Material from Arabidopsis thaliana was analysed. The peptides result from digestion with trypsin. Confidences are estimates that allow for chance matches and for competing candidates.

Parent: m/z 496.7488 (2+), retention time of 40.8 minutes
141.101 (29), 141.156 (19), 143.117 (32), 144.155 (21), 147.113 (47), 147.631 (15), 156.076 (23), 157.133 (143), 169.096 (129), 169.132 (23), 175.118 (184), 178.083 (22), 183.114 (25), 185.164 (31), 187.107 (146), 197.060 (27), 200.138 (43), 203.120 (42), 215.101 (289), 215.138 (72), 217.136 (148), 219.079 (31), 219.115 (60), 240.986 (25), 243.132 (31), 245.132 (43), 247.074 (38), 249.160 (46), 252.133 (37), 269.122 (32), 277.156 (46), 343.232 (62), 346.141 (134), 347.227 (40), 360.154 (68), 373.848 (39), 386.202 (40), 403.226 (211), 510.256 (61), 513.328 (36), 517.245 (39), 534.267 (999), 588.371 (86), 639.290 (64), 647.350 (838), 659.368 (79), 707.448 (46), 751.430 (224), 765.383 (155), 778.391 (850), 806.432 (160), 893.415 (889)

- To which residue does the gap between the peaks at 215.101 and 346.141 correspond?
  Here the gap is 131.040, a match for methionine (M) with its residue mass of 131.040.

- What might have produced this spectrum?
    VDMLMVER [99%]

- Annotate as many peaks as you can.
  {"y1": 175.118, "a2": 187.107, "b2": 215.101, "internal-ML-CO": 217.136, "internal-DM-CO": 219.079, "internal-ML": 245.132, "internal-DM": 247.074, "b3": 346.141, "internal-DML": 360.154, "y3-NH3": 386.202, "y3": 403.226, "y4-NH3": 517.245, "y4": 534.267, "y5": 647.350, "y6": 778.391, "y7": 893.415}

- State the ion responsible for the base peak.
  It is y4 at m/z 534.267: the last 4 residues (MVER), charge 1+.

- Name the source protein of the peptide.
  Stearoyl-[acyl-carrier-protein] 9-desaturase 6, chloroplastic (S-ACP-DES6, Q84VY3), residues 185 to 192 (shared; other genes: 3).

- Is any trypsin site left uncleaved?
  The peptide contains none.

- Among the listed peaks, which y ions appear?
  y1, y3, y4, y5, y6 and y7.